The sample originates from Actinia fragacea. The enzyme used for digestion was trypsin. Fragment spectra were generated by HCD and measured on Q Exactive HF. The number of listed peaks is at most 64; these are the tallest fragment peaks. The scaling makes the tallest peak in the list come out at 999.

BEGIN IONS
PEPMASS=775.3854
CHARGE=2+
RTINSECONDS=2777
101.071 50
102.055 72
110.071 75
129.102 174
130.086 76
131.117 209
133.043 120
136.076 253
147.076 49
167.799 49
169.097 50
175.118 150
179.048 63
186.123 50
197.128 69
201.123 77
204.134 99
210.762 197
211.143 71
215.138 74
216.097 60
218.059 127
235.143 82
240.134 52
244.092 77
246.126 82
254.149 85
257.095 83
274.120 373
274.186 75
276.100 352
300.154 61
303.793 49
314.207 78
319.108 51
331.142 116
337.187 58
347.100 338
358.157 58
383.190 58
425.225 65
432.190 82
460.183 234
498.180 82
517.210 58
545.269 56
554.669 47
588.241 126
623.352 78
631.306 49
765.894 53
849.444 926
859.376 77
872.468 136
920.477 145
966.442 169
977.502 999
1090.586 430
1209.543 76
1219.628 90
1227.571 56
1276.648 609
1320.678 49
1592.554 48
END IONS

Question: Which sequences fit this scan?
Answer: IC[Carbamidomethyl]GELGAPESYVVR
Est. probability: 99%

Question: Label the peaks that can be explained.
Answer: 102.055 is imm(E), 133.043 is imm(C(cam)), 136.076 is imm(Y), 169.097 is int AP, 175.118 is y1, 218.059 is int C[Carbamidomethyl]G, 246.126 is a2, 274.120 is b2, 274.186 is y2, 300.154 is int GEL, 331.142 is b3, 347.100 is int C[Carbamidomethyl]GE, 425.225 is y7^2, 432.190 is a4, 460.183 is b4, 623.352 is y5, 849.444 is y7, 920.477 is y8, 977.502 is y9, 1090.586 is y10, 1219.628 is y11, 1276.648 is y12

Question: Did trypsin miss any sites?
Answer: No site was missed.

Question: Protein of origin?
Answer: phosphoglucomutase (alpha-D-glucose-1,6-bisphosphate-dependent) (LOC116307973, A0A6P8J8R7, Actinia tenebrosa), residues 237 to 250.